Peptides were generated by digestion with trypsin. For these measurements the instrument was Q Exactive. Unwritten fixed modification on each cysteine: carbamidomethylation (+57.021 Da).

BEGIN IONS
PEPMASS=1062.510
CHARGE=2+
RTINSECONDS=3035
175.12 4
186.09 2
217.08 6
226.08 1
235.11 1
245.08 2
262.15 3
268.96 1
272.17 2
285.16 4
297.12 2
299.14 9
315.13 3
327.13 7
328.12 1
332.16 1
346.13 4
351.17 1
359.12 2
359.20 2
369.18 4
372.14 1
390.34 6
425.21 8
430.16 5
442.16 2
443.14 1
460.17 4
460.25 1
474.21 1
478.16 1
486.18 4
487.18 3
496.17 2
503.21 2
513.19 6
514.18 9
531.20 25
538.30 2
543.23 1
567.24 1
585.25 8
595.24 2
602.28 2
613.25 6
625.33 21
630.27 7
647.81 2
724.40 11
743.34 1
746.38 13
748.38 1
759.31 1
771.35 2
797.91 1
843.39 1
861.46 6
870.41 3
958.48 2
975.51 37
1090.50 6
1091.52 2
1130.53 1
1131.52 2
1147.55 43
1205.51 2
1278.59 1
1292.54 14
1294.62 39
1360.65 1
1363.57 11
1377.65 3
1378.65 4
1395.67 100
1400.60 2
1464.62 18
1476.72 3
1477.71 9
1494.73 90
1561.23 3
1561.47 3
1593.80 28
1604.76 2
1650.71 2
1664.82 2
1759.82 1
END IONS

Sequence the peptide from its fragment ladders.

Precursor m/z 1062.510 at 2+ works out to 2123.005 Da neutral mass.

y ladder (C-terminus first), start = water + proton (19.018):
y1 175.12: +156.10 = R
y2 262.15: +87.03 = S
y3 425.21: +163.06 = Y
y4 538.30: +113.09 = L/I
y5 625.33: +87.03 = S
y6 724.40: +99.07 = V
y7 861.46: +137.06 = H
y8 975.51: +114.05 = N
y10 1147.55: +172.04 = a gap that may be D + G (this step gives no order)
y11 1294.62: +147.07 = F
y12 1395.67: +101.05 = T
y13 1494.73: +99.06 = V
y14 1593.80: +99.07 = V
How far from the last y ion to MH+? 530.21 = an open gap

b-ion ladder, read starting at the N-terminus, from a single proton (1.007):
b2 217.08: +216.07 = a gap that may be D + T, or E + S (this step gives no order)
b3 346.13: +129.05 = E
b4 460.17: +114.04 = N
b5 531.20: +71.03 = A
b6 630.27: +99.07 = V

These steps get as far as [216.07 Da]ENAVVTF[172.04 Da]NHVSLYSR, leaving the gaps open. Read L as L or I.

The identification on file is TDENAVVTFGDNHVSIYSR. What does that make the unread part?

TD accounts for the 216.07 gap (calc. 216.075).
GD accounts for the 172.04 gap (calc. 172.048).
Calculated mass 2122.992 Da; observed 2123.005 Da.

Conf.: secure, 99%
Fragment assignments:
y(1)+: 175.12
int NA: 186.09
b(2)+: 217.08
int DE: 245.08
y(2)+: 262.15
int NAV: 285.16
int ENA-H2O: 297.12
int ENA: 315.13
b(3)-H2O+: 328.12
b(3)+: 346.13
int DEN: 359.12
y(3)+: 425.21
int DENA: 430.16
b(4)-H2O+: 442.16
b(4)-NH3+: 443.14
b(4)+: 460.17
a(5)+: 503.21
b(5)-H2O+: 513.19
b(5)-NH3+: 514.18
b(5)+: 531.20
y(4)+: 538.30
a(6)+: 602.28
b(6)-NH3+: 613.25
y(5)+: 625.33
b(6)+: 630.27
y(11)++: 647.81
y(6)+: 724.40
y(7)+: 861.46
y(8)-NH3+: 958.48
y(8)+: 975.51
y(10)-NH3+: 1130.53
y(10)+: 1147.55
y(11)+: 1294.62
y(12)-H2O+: 1377.65
y(12)-NH3+: 1378.65
y(12)+: 1395.67
y(13)-H2O+: 1476.72
y(13)-NH3+: 1477.71
y(13)+: 1494.73
y(14)+: 1593.80